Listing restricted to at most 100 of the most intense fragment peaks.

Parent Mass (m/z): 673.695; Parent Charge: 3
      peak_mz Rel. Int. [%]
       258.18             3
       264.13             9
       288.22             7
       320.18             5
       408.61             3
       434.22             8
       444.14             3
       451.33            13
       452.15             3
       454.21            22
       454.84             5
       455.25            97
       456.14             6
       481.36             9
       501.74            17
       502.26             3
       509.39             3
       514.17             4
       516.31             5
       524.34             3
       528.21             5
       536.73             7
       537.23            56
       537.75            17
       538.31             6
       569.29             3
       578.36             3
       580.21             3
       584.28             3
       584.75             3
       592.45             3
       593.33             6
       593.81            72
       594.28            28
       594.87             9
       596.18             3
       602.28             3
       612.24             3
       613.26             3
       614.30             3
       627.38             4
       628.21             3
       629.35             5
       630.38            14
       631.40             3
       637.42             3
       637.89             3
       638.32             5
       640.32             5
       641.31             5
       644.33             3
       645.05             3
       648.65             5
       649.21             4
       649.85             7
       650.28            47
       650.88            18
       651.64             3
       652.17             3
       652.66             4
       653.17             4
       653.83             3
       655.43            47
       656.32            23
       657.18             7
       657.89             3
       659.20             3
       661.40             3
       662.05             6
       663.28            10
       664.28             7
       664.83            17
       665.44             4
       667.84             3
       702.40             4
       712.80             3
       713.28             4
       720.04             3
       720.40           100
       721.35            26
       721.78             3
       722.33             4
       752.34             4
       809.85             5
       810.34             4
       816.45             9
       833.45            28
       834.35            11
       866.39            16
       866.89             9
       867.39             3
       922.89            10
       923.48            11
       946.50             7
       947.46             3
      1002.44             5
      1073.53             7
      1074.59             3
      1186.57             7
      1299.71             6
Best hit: [+304.2071]-EPVGEGEALLGM[+15.9949]DLLR
Confidence: 0.99
Also possible: -
Monoisotopic mass: 2018.0679 Da
Backbone bonds with an ion: 11 of 15
Taxon: Homo sapiens
Residues whose order the peaks leave open: P2-V3, G4-E5, G6-E7, D13-L14
Peaks accounted for: 288.22 y2, 516.31 y4, 663.28 y5, 720.40 y6, 833.45 y7, 946.50 y8, 509.39 y9^2+, 434.22 b1, 630.38 b3, 816.45 b5, 1002.44 b7, 501.74 b7^2+, 1073.53 b8, 537.23 b8^2+, 593.81 b9^2+, 1299.71 b10, 650.28 b10^2+, 866.39 b14^2+, 923.48 b15^2+, 702.40 y6-H2O, 631.40 b3 isotope, 721.35 y6 isotope, 834.35 y7 isotope, 947.46 y8 isotope, 1074.59 b8 isotope

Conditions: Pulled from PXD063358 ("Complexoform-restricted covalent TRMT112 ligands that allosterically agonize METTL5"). Sample organism: Homo sapiens. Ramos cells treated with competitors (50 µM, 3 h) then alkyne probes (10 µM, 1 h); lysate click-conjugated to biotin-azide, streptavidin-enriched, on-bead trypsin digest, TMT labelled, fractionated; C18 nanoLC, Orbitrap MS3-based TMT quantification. Experimental condition: strain: Ramos; material: cells; extract: streptavidin enrichment of probe-labelled proteins (protein-directed ABPP); method: TMT multiplex, MS3, Orbitrap; multiplexed conditions: DMSO or competitors FWG-1A, FWG-1B, FWG-2A, FWG-2B (50 µM, 3 h) followed by alkyne probes FWG-3A, FWG-3B, FWG-4A, FWG-4B (10 µM, 1 h); fraction: 04. Peptides were generated by digestion with trypsin. Peptides were fragmented with CID. Low-resolution MS/MS; allow 0.5 m/z on fragment masses.